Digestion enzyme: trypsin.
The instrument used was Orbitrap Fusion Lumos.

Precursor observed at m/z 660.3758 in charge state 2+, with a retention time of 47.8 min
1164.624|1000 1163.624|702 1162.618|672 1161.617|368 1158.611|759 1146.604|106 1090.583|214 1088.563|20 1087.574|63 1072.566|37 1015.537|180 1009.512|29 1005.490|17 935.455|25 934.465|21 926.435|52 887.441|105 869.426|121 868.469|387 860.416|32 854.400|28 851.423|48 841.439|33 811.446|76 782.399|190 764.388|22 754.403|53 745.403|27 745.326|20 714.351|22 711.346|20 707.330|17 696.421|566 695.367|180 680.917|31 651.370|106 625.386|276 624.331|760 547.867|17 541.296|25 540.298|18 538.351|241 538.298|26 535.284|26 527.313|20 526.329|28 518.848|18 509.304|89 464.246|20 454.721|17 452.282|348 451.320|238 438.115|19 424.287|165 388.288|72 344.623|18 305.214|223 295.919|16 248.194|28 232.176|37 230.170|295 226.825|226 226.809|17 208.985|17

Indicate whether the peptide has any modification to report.
Yes - a TMTpro tag on the N-terminus and a TMTpro tag on K7.

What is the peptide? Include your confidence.
[TMTpro]-FGDASSK[TMTpro]
ID confidence: 0.99

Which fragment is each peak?
whole tag: 305.214
a1: 424.287
y1: 451.320
b1: 452.282
b2: 509.304
y2: 538.351
b3: 624.331
y3: 625.386
parent-H2O²⁺: 651.370
b4: 695.367
y4: 696.421
a5: 754.403
b5-H2O: 764.388
b5: 782.399
y5: 811.446
a6: 841.439
b6-H2O: 851.423
y6: 868.469
b6: 869.426

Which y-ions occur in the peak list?
y1, y2, y3, y4, y5 and y6.

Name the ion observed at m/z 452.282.
m/z 452.282, ion b1, the first residue (F), charge 1+.

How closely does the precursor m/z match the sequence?
Since the calculated m/z is 660.3762, the error works out to -0.6 ppm.

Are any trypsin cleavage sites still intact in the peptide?
None were missed.